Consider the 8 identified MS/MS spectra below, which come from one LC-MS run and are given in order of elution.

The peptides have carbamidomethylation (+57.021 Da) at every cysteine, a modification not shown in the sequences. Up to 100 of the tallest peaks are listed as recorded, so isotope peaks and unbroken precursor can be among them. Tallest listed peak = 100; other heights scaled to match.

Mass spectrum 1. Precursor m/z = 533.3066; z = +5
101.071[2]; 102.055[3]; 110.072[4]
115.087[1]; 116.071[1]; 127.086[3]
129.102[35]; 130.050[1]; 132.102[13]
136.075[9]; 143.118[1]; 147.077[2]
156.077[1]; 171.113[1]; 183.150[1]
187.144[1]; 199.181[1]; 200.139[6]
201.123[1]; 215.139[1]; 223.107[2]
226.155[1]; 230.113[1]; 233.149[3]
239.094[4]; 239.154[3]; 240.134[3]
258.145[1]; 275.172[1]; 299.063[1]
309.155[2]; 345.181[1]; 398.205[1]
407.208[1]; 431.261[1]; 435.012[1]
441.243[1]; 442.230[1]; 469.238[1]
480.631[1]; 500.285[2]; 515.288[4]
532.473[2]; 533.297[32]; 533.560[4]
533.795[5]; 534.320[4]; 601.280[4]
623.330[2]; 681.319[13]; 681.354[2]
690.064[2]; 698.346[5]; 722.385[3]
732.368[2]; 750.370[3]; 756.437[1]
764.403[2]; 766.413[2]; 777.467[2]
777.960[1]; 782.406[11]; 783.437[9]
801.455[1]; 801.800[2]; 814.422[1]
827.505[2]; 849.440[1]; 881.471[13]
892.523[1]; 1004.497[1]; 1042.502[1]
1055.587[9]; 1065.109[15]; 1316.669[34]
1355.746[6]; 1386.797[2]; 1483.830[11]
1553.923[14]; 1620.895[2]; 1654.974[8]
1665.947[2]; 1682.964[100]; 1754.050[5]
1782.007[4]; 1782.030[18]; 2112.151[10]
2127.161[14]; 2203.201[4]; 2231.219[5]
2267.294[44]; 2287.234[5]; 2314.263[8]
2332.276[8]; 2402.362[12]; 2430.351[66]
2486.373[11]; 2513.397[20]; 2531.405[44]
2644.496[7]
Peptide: AKKGGEKKKGRSAINEVVTREYTI 90%
Cleavages seen: 11 of 23 | Neutral mass: 2661.497 Da
Fragment ions: Imm-E = 102.055 | y1 = 132.102 | Imm-Y = 136.075 | b2 = 200.139 | internal VT = 201.123 | y2-H2O = 215.139 | y2 = 233.149 | internal EK-H2O = 240.134 | internal EK = 258.145 | y7++ = 441.243 | internal NEVV = 442.230 | b14+++ = 480.631 | y5 = 681.354 | b21+++ = 756.437 | b15++ = 777.467 | y6 = 782.406 | b8 = 827.505 | y7 = 881.471 | b15 = 1553.923 | a16 = 1654.974 | b16-NH3 = 1665.947 | b16 = 1682.964 | b17 = 1782.030 | y19-H2O = 2203.201 | b21 = 2267.294 | a22 = 2402.362 | b22 = 2430.351 | b23-H2O = 2513.397 | b23 = 2531.405

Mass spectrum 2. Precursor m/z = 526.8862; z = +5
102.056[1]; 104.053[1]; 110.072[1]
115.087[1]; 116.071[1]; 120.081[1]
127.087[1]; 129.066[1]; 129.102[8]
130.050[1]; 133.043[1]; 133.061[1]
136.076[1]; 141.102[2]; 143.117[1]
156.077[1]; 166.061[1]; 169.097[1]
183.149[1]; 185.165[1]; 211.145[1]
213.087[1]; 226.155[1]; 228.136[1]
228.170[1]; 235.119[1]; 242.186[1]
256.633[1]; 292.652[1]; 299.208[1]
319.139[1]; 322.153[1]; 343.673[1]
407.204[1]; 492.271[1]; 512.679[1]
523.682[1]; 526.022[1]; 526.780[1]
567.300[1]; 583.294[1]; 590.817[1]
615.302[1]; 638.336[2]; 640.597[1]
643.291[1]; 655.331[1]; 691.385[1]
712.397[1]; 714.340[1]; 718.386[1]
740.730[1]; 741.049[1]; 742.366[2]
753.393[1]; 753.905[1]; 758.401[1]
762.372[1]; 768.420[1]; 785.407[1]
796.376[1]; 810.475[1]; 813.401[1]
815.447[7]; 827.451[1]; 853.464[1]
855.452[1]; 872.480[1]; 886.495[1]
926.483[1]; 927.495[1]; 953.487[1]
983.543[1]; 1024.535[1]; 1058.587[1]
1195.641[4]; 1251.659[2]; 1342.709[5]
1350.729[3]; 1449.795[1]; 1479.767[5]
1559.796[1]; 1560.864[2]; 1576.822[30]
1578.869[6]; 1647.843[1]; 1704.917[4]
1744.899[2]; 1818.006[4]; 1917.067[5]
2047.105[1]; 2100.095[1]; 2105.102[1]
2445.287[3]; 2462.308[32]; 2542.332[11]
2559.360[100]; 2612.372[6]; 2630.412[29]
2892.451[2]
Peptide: APSRNGMVLKPHFHKDWQRRVA 90%
Cleavages seen: 11 of 21 | Neutral mass: 2629.395 Da
Fragment ions: Imm-M = 104.053 | Imm-H = 110.072 | Imm-F = 120.081 | a2 = 141.102 | b2 = 169.097 | internal KP = 226.155 | a3 = 228.136 | internal PH = 235.119 | internal LK = 242.186 | b8++ = 407.204 | y21^5 = 512.679 | b6 = 583.294 | b7 = 714.340 | b13++ = 718.386 | internal PHFHKD = 762.372 | a8 = 785.407 | b8-NH3 = 796.376 | b8 = 813.401 | b9 = 926.483 | y8 = 1058.587 | y9 = 1195.641 | y10 = 1342.709 | y11 = 1479.767 | y12-NH3 = 1559.796 | y12 = 1576.822 | y13 = 1704.917 | y14 = 1818.006 | y15 = 1917.067 | y20-NH3 = 2445.287 | y20 = 2462.308 | y21-NH3 = 2542.332 | y21 = 2559.360 | precursor = 2630.412

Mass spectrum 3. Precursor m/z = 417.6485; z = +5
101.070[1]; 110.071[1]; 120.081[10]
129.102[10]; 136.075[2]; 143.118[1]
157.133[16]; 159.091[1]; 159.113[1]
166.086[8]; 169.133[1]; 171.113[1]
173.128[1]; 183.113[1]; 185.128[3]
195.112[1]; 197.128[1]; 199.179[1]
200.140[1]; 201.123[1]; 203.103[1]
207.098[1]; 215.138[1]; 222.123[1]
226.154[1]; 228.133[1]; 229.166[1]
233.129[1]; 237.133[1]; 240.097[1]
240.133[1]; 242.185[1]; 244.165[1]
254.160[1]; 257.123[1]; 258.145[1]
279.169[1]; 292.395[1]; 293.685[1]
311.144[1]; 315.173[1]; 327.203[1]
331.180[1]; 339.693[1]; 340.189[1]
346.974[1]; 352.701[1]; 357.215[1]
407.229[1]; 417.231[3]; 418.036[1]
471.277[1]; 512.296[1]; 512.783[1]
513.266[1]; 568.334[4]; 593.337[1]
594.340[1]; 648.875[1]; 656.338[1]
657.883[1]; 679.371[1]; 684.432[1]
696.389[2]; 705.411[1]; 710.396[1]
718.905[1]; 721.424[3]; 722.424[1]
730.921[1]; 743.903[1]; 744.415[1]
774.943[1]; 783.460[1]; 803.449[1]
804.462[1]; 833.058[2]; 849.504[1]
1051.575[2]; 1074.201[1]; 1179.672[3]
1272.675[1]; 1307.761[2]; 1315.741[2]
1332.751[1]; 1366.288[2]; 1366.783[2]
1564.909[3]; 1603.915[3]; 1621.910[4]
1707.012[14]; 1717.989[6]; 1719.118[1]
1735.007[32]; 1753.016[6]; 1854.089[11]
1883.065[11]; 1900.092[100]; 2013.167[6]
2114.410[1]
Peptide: ALPRWKQQNLKKEKGLF 90%
Cleavages seen: 9 of 16 | Neutral mass: 2083.206 Da
Fragment ions: Imm-Q = 101.070 | Imm-F = 120.081 | internal GL-CO = 143.118 | a2 = 157.133 | Imm-W = 159.091 | y1 = 166.086 | internal GL = 171.113 | b2 = 185.128 | internal NL-CO = 200.140 | internal NL = 228.133 | internal KE-H2O = 240.133 | internal LK = 242.185 | internal PR = 254.160 | internal QQ = 257.123 | internal KE = 258.145 | y2 = 279.169 | y6-NH3++ = 352.701 | internal PRWK = 568.334 | y5 = 593.337 | y5 M+1 = 594.340 | y11-H2O++ = 657.883 | internal PRWKQ = 696.389 | y6 = 721.424 | y6 M+1 = 722.424 | y12++ = 730.921 | y7 = 849.504 | y11-NH3 = 1315.741 | y11 = 1332.751 | b13-NH3 = 1603.915 | y15-NH3 = 1883.065 | y15 = 1900.092 | y16 = 2013.167

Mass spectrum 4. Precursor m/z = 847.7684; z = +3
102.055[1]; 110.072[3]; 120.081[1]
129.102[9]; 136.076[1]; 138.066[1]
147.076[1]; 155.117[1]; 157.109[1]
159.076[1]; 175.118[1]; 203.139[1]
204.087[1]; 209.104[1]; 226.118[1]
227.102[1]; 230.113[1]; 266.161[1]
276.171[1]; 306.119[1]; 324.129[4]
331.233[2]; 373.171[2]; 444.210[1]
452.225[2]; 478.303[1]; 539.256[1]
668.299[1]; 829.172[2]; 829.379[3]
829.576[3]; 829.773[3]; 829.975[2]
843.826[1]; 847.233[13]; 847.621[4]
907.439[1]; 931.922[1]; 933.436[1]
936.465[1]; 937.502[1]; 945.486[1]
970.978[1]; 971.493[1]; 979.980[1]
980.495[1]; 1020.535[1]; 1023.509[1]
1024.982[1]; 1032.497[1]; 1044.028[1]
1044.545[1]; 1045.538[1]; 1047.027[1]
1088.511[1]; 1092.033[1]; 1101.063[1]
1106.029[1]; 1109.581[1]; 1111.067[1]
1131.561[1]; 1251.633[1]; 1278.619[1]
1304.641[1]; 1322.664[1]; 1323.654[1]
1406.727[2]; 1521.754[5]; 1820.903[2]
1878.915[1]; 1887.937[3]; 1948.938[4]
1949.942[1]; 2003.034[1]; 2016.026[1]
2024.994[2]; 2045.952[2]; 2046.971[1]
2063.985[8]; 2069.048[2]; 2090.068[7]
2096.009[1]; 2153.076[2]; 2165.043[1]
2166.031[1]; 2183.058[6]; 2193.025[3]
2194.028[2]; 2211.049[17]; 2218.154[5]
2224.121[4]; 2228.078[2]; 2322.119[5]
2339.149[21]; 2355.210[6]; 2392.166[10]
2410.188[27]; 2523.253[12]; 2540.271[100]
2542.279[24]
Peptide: DAHKSEVAHRFKDLGEENFKAL 90%
Cleavages seen: 13 of 21 | Neutral mass: 2540.283 Da
Fragment ions: Imm-E = 102.055 | Imm-H = 110.072 | Imm-F = 120.081 | a2 = 159.076 | y2 = 203.139 | internal AH = 209.104 | internal HK = 266.161 | internal FK = 276.171 | b3-H2O = 306.119 | b3 = 324.129 | y3 = 331.233 | b4 = 452.225 | y4 = 478.303 | b5 = 539.256 | b6 = 668.299 | y16++ = 937.502 | y9 = 1020.535 | b18++ = 1032.497 | y18++ = 1045.538 | y19-NH3++ = 1101.063 | b19++ = 1106.029 | y19++ = 1109.581 | b10 = 1131.561 | b12 = 1406.727 | b13 = 1521.754 | b16 = 1820.903 | y17 = 2003.034 | b18 = 2063.985 | y18 = 2090.068 | a19 = 2183.058 | b19 = 2211.049 | y19 = 2218.154 | b20-NH3 = 2322.119 | b20 = 2339.149 | y20 = 2355.210 | b21-H2O = 2392.166 | b21 = 2410.188

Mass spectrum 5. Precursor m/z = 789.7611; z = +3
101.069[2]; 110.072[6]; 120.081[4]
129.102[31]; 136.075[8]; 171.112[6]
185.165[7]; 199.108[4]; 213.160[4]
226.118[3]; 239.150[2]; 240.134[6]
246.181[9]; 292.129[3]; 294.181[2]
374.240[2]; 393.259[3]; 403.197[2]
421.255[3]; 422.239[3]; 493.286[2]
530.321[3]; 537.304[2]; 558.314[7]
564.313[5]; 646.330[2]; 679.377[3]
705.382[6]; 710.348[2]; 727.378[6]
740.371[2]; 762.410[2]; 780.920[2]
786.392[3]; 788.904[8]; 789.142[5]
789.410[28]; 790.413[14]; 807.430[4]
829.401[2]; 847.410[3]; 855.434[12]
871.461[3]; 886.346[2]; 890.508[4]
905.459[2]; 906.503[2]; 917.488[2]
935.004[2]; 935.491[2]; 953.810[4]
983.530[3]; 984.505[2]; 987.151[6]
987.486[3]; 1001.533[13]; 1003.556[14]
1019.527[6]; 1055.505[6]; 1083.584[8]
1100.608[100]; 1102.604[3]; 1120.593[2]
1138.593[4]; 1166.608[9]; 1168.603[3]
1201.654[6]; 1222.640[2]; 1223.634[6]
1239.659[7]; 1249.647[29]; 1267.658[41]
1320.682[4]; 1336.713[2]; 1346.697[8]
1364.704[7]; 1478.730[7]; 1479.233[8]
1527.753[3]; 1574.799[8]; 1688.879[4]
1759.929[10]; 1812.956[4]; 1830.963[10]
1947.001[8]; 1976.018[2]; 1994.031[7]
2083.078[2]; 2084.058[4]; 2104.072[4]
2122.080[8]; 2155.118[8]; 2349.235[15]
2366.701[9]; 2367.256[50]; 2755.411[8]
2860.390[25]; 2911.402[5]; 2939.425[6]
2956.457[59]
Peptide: VLAHHFGKEFTPPVQAAYQKV 99%
Cleavages seen: 17 of 20 | Neutral mass: 2366.261 Da
Fragment ions: Imm-H = 110.072 | Imm-F = 120.081 | Imm-Y = 136.075 | internal TP-CO = 171.112 | a2 = 185.165 | internal TP = 199.108 | b2 = 213.160 | y2 = 246.181 | internal YQ = 292.129 | internal PPV = 294.181 | y3 = 374.240 | a4 = 393.259 | b4 = 421.255 | internal PPVQ = 422.239 | a5 = 530.321 | y4 = 537.304 | b5 = 558.314 | internal PPVQAA = 564.313 | y6 = 679.377 | b6 = 705.382 | b7 = 762.410 | b14++ = 780.920 | y7 = 807.430 | b16-H2O++ = 871.461 | b8 = 890.508 | y8 = 906.503 | b9-H2O = 1001.533 | y9 = 1003.556 | y10-NH3 = 1083.584 | y10 = 1100.608 | b10 = 1166.608 | y11 = 1201.654 | a11 = 1239.659 | b11-H2O = 1249.647 | b11 = 1267.658 | a12 = 1336.713 | b12-H2O = 1346.697 | b12 = 1364.704 | b15 = 1688.879 | b16 = 1759.929 | b17-H2O = 1812.956 | b17 = 1830.963 | y17 = 1947.001 | b18-H2O = 1976.018 | b18 = 1994.031 | y18 = 2084.058 | b19-H2O = 2104.072 | b19 = 2122.080 | y19 = 2155.118 | precursor = 2367.256

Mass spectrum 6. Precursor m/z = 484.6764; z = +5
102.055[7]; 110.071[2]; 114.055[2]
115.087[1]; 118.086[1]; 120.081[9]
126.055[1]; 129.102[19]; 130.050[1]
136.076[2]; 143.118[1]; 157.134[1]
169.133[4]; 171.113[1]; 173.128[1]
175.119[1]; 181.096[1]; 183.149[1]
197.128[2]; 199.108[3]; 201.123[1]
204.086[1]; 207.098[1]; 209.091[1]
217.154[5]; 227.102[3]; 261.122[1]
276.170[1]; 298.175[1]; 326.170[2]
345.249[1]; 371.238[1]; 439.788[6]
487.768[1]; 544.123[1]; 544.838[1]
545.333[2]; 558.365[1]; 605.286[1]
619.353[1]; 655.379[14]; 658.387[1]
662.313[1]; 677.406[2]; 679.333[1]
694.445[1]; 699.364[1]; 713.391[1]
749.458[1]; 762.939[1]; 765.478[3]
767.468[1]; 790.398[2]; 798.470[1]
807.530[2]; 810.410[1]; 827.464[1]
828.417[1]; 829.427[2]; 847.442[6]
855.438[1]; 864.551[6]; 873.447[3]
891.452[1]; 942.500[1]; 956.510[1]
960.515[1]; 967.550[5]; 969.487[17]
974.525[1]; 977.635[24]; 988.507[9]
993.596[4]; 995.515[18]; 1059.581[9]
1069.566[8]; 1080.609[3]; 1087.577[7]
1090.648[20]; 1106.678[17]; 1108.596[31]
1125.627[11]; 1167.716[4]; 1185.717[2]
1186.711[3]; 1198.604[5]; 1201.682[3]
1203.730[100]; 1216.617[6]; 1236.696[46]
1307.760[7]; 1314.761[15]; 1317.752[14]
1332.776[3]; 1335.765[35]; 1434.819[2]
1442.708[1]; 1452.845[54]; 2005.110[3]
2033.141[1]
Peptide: [Acetyl]-AFKDTGKTPVEPEVAIHRIRI 99%
Cleavages seen: 13 of 20 | Neutral mass: 2418.346 Da
Fragment ions: Imm-E = 102.055 | Imm-H = 110.071 | b1 = 114.055 | Imm-F = 120.081 | b2 = 261.122 | internal TPV = 298.175 | internal PVE = 326.170 | y7++ = 439.788 | y9-H2O++ = 544.838 | y9-NH3++ = 545.333 | b5 = 605.286 | b6 = 662.313 | y5 = 694.445 | y6 = 807.530 | b8-H2O = 873.447 | b8 = 891.452 | a9 = 960.515 | y8 = 977.635 | b9 = 988.507 | a10 = 1059.581 | b10-H2O = 1069.566 | b10 = 1087.577 | y9 = 1106.678 | y10-H2O = 1185.717 | y10-NH3 = 1186.711 | b11-H2O = 1198.604 | y10 = 1203.730 | b11 = 1216.617 | y11-H2O = 1314.761 | y11 = 1332.776 | b13 = 1442.708

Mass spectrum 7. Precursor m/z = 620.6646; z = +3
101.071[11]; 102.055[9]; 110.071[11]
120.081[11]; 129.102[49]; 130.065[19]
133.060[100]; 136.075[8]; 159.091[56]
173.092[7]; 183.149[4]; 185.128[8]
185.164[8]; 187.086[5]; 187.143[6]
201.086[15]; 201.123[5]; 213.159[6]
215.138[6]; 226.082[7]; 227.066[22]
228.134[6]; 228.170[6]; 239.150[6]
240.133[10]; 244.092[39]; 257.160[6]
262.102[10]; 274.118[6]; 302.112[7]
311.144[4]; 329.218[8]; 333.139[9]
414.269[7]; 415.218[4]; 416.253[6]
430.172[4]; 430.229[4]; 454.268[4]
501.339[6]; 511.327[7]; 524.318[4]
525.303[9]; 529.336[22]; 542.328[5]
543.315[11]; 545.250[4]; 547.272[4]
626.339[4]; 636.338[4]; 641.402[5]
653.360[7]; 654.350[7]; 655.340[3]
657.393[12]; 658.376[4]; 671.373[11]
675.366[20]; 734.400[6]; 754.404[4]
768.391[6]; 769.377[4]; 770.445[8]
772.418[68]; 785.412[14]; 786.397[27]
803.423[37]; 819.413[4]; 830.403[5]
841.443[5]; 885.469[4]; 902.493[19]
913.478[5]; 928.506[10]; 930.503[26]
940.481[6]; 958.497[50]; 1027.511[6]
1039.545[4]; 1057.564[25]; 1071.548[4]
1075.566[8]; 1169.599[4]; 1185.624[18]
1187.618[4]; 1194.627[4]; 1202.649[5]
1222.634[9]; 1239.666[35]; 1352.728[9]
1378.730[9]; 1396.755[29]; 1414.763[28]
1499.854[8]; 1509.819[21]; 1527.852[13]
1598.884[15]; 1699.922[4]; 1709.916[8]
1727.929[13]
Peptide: KVTSIQDWVQKTIAEN 99%
Cleavages seen: 14 of 15 | Neutral mass: 1858.972 Da
Fragment ions: Imm-Q = 101.071 | Imm-E = 102.055 | y1 = 133.060 | Imm-W = 159.091 | internal AE-CO = 173.092 | internal IA = 185.128 | internal TI-CO = 187.143 | internal AE = 201.086 | internal VT = 201.123 | internal TI = 215.138 | internal VQ = 228.134 | b2 = 228.170 | y2-H2O = 244.092 | internal QK = 257.160 | y2 = 262.102 | internal DW-CO = 274.118 | internal DW = 302.112 | b3 = 329.218 | y3 = 333.139 | internal KTIA = 414.269 | internal TIAE = 415.218 | b4 = 416.253 | internal QDW = 430.172 | internal TSIQ = 430.229 | a5 = 501.339 | b5-H2O = 511.327 | b5 = 529.336 | y5 = 547.272 | b6 = 657.393 | y6 = 675.366 | b7-H2O = 754.404 | b7 = 772.418 | y7-H2O = 785.412 | y7-NH3 = 786.397 | y7 = 803.423 | y8-NH3 = 885.469 | y8 = 902.493 | a8 = 930.503 | b8-H2O = 940.481 | b8 = 958.497 | b9-H2O = 1039.545 | b9 = 1057.564 | y9-NH3 = 1071.548 | b10 = 1185.624 | b12-H2O = 1396.755 | b12 = 1414.763 | a13 = 1499.854 | b13 = 1527.852 | b14 = 1598.884 | b15-H2O = 1709.916 | b15 = 1727.929

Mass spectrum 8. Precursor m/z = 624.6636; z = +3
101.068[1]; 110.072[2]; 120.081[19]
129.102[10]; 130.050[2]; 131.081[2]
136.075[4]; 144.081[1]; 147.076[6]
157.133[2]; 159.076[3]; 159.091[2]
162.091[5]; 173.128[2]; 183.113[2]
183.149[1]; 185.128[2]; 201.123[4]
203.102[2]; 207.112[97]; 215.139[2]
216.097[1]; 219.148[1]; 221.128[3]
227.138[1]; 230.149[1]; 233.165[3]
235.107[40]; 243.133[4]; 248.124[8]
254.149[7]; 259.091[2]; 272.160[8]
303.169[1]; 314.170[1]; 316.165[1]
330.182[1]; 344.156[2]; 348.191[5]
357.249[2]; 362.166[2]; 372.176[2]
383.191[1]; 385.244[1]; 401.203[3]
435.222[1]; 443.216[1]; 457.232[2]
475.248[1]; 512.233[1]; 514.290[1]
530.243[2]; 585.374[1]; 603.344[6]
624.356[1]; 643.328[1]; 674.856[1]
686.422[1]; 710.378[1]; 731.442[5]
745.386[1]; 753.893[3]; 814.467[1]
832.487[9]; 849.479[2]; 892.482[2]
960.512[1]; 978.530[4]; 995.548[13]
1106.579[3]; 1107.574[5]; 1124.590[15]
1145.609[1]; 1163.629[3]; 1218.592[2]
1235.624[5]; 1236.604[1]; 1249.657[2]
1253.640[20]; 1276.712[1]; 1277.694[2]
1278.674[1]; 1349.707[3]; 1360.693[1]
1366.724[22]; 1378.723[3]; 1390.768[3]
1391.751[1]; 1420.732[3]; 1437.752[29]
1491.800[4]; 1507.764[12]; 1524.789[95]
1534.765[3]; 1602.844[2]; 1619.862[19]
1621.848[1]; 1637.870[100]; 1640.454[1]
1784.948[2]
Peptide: SFLSALEEYTKKLNTQ 99%
Cleavages seen: 15 of 15 | Neutral mass: 1870.969 Da
Fragment ions: Imm-F = 120.081 | y1-NH3 = 130.050 | internal SA-CO = 131.081 | Imm-Y = 136.075 | y1 = 147.076 | internal AL-CO = 157.133 | internal SA = 159.076 | internal LS-CO = 173.128 | internal LS-H2O = 183.113 | internal AL = 185.128 | internal LS = 201.123 | a2 = 207.112 | internal LE-CO = 215.139 | internal NT = 216.097 | internal TK = 230.149 | b2 = 235.107 | internal LE = 243.133 | y2 = 248.124 | internal LSA-H2O = 254.149 | internal EE = 259.091 | internal LSA = 272.160 | internal ALE = 314.170 | b3-H2O = 330.182 | y3-H2O = 344.156 | b3 = 348.191 | y3 = 362.166 | internal LEE = 372.176 | internal LSAL = 385.244 | internal SALE = 401.203 | b4 = 435.222 | internal ALEE = 443.216 | y4 = 475.248 | y5 = 603.344 | y11-H2O++ = 674.856 | y12-H2O++ = 710.378 | y6 = 731.442 | y13-H2O++ = 753.893 | y7-H2O = 814.467 | y7 = 832.487 | y8-NH3 = 978.530 | y8 = 995.548 | y9-H2O = 1106.579 | y9-NH3 = 1107.574 | y9 = 1124.590 | y10-H2O = 1235.624 | y10-NH3 = 1236.604 | y10 = 1253.640 | y11-NH3 = 1349.707 | y11 = 1366.724 | y12-NH3 = 1420.732 | y12 = 1437.752 | y13-NH3 = 1507.764 | y13 = 1524.789 | y14-H2O = 1619.862 | y14 = 1637.870 | y15 = 1784.948

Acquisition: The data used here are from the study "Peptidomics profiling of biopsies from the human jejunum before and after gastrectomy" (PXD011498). Organism(s): Homo sapiens. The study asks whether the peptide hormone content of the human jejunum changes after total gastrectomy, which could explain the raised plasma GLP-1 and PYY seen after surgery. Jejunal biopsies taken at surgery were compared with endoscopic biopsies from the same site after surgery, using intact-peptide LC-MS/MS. Recorded for this sample: material: jejunum biopsy tissue; extract: peptides, guanidine HCl homogenate, acetonitrile precipitation, HLB solid phase extraction, reduced and alkylated. No protease digestion was performed before the peptides were measured. MS/MS acquired on Q Exactive.